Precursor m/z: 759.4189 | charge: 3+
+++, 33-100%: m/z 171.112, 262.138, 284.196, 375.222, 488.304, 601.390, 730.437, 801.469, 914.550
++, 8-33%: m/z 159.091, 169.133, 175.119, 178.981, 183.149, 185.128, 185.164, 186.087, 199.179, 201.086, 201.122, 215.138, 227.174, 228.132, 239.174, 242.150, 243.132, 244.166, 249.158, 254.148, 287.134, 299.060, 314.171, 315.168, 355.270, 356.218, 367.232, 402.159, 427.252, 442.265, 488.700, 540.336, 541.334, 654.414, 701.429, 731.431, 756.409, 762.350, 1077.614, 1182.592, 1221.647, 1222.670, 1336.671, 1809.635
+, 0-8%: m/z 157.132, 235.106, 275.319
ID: VALVTGITGQDGSYLAELLLDK (prob. 0.99)
Modifications: none; Error: +1.6 ppm; Bond coverage: 12 of 21; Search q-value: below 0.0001; Precursor neutral mass: 2275.235 Da
Peak labels:
mz,ion
157.132,internal AL-CO
171.112,b(2)
185.128,internal AL
186.087,internal GQ
199.179,internal LL-CO
201.086,internal AE
201.122,internal VT
215.138,internal IT
227.174,internal LL
243.132,internal EL
262.138,y(2)
284.196,b(3)
287.134,internal TGQ
314.171,internal LAE
356.218,internal ELL
375.222,y(3)
402.159,internal TGQD
427.252,internal LAEL
488.304,y(4)
541.334,b(6)
601.390,y(5)
654.414,b(7)
730.437,y(6)
801.469,y(7)
914.550,y(8)
1077.614,y(9)
1182.592,b(13)-NH3

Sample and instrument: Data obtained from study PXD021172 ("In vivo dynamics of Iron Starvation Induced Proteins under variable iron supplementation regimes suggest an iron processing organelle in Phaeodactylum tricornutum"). The specimen is from Phaeodactylum tricornutum. Conditions of this sample: material: cells. Protease: trypsin. Mass spectrometer: Q Exactive Plus.